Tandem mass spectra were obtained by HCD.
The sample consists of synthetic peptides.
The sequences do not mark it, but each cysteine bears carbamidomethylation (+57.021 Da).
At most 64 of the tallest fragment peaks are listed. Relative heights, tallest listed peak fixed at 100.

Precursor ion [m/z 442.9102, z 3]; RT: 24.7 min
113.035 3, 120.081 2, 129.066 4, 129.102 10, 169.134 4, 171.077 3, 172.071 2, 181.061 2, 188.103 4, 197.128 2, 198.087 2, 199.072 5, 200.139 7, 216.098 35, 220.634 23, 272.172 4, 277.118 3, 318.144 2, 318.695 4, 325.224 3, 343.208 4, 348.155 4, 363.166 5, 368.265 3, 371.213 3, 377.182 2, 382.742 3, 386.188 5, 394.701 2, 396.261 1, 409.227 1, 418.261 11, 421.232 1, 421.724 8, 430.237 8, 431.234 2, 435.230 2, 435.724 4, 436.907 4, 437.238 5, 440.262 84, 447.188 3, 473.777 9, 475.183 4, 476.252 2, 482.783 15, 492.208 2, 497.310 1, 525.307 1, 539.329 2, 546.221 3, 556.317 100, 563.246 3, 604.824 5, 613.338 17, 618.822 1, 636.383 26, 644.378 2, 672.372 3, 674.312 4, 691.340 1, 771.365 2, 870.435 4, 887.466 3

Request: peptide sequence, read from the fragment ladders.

Precursor m/z = 442.9102, charge = 3+, neutral mass = 1325.709 Da.

y series read C-terminus first; origin at water plus a proton (19.018):
y2 272.172: +253.154 = a gap consistent with P + R
y3 343.208: +71.036 = A
y4 440.262: +97.054 = P
y5 539.329: +99.067 = V
y6 636.383: +97.054 = P
Delta (MH+ - last y): 690.33 = a stretch that the mass alone does not identify

b ions in order from the N-terminus, measured from a proton (1.007):
b2 216.098: +215.091 = a gap consistent with N + T, or Q + S
b3 363.166: +147.068 = F
b4 492.208: +129.042 = E
b5 563.246: +71.038 = A
b6 691.340: +128.094 = K
b8 887.466: +196.126 = a gap consistent with P + V

Combined: {215.091}FEAKPVPA{253.154}. These steps give only the mass of each gap.

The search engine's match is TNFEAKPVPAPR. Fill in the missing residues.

The gap of 215.091 is TN, calculated 215.091.
The gap of 253.154 is PR, calculated 253.154.
The whole peptide comes to 1325.709 Da, against 1325.709 measured.

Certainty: very high, 99%
What each peak is: y2 (272.172) | y3 (343.208) | y4 (440.262) | y4^2 (220.634) | y5 (539.329) | y6 (636.383) | y6^2 (318.695) | y7^2 (382.742) | y8^2 (418.261) | y9^2 (482.783) | y10^2 (556.317) | y10^3 (371.213) | y11^2 (613.338) | y11^3 (409.227) | b2 (216.098) | b3 (363.166) | b4 (492.208) | b5 (563.246) | b6 (691.340) | b7^2 (394.701) | b8 (887.466) | y9-H2O^2 (473.777) | y11-NH3^2 (604.824) | b2-H2O (198.087) | b2-NH3 (199.072) | b4-NH3 (475.183) | b5-NH3 (546.221) | b6-NH3 (674.312) | b7-NH3 (771.365) | b7-NH3^2 (386.188) | b8-NH3 (870.435) | b8-H2O^2 (435.230) | b8-NH3^2 (435.724) | a2 (188.103) | prec-H2O^3 (436.907) | prec-NH3^3 (437.238) | internal PV-CO (169.134) | internal PV (197.128) | internal AK (200.139) | internal FE (277.118) | internal KPV (325.224) | internal FEA (348.155) | internal AKPV (396.261) | internal FEAK (476.252) | F immonium (120.081)